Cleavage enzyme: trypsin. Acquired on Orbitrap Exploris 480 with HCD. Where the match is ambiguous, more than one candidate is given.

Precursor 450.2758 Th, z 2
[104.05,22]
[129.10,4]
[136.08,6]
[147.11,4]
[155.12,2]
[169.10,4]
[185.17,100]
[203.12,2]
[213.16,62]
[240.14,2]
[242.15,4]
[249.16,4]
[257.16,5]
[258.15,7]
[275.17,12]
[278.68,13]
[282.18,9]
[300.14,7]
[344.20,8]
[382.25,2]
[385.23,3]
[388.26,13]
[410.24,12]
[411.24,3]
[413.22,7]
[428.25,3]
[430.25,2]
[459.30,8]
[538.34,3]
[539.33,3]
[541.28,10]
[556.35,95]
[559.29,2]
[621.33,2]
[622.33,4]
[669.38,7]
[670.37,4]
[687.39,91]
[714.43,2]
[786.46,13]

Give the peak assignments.
mz,ion
147.11,y1 +K
275.17,y2 +Q
388.26,y3 +L
459.30,y4 +A
556.35,y5 +P
278.68,y5++
687.39,y6 +M
786.46,y7 +V
213.16,b2 +LV
344.20,b3 +M
129.10,y1-H2O
257.16,y2-H2O
258.15,y2-NH3
539.33,y5-NH3
185.17,a2
169.10,internal-PA
242.15,internal-LQ
282.18,internal-PAL
300.14,internal-MPA
410.24,internal-PALQ
413.22,internal-MPAL
104.05,imm. M

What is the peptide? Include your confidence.
LVMPALQK
Confidence: very high

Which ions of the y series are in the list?
y1, y2, y3, y4, y5, y6 and y7.